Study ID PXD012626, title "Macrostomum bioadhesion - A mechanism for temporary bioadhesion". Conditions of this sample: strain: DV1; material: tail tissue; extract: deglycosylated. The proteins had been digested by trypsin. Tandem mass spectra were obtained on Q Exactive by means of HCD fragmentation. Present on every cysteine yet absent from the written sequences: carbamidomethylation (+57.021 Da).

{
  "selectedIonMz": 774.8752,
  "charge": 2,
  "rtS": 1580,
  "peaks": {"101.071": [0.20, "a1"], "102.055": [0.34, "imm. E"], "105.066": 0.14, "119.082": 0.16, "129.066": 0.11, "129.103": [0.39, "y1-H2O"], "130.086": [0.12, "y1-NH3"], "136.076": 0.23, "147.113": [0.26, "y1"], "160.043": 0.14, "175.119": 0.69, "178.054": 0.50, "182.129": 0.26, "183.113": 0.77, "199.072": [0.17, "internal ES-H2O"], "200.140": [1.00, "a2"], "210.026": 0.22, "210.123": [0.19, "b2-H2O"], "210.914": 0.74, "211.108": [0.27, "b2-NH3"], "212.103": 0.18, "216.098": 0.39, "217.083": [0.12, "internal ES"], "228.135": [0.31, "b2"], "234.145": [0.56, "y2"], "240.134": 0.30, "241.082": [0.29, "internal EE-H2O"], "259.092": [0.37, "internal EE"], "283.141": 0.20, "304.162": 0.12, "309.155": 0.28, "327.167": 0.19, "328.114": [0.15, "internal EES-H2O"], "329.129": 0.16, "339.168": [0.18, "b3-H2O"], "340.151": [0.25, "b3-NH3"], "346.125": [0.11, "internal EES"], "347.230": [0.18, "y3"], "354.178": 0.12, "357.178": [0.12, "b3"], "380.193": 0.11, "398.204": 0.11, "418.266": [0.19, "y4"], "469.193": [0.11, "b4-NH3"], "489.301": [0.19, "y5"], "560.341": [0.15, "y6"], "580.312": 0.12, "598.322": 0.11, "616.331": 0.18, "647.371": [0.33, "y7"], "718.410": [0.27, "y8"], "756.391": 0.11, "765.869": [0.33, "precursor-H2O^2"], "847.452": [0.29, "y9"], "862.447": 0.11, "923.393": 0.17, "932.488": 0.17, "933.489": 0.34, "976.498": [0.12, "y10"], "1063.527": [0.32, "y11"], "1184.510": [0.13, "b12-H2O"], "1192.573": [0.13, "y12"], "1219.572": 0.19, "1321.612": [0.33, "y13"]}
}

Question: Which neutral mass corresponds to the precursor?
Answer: Multiplying (m/z − 1.00728) by 2 gives a neutral mass of 1547.736 Da.

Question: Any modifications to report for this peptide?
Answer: No, none.

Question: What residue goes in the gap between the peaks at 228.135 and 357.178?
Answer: The interval measures 129.043 and matches glutamate (E), residue mass 129.043.

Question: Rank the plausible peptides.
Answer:
- QVEESEEASAAAISK	high, 99%

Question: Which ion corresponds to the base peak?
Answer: It is a2 at m/z 200.140: the first 2 residues (QV), charge 1+, minus CO.

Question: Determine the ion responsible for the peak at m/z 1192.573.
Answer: m/z 1192.573: y12, the last 12 residues (ESEEASAAAISK), charge 1+.

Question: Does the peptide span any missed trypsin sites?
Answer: Missed sites: 0.